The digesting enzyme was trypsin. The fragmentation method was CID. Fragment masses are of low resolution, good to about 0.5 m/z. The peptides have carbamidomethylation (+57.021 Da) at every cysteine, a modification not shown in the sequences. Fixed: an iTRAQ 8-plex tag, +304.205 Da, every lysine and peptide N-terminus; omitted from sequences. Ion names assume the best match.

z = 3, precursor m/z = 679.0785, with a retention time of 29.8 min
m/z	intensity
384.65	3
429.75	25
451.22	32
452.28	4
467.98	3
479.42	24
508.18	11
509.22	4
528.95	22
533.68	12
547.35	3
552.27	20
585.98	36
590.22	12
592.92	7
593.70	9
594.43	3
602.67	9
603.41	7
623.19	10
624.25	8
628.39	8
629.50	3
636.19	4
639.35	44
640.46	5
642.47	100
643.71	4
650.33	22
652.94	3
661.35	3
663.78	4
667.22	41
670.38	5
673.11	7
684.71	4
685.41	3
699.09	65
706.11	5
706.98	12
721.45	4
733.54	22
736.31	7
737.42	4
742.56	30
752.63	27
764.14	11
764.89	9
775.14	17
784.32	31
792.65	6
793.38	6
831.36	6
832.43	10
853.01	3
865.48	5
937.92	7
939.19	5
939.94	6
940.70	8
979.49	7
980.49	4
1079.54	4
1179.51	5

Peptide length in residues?
13 residues in total.

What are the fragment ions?
b5^2 at 429.75, y1 at 451.22, y1 iso1 at 452.28, b6^2 at 479.42, b7^2 at 528.95, y2 at 552.27, b8^2 at 585.98, y3 at 639.35, y3 iso1 at 640.46, b9^2 at 642.47, b10^2 at 699.09, b4 at 721.45, b11-H2O^2 at 733.54, b11^2 at 742.56, y4 at 752.63, y12^2 at 784.32, y5 at 865.48, y6 at 979.49, y6 iso1 at 980.49

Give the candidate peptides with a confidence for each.
YGPVHVVNLLSTK
How sure: 99%

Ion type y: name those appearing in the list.
y1, y2, y3, y4, y5, y6 and y12.

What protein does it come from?
Polyphosphatidylinositol phosphatase INP53 (INP53, Q12271), residues 326 to 338.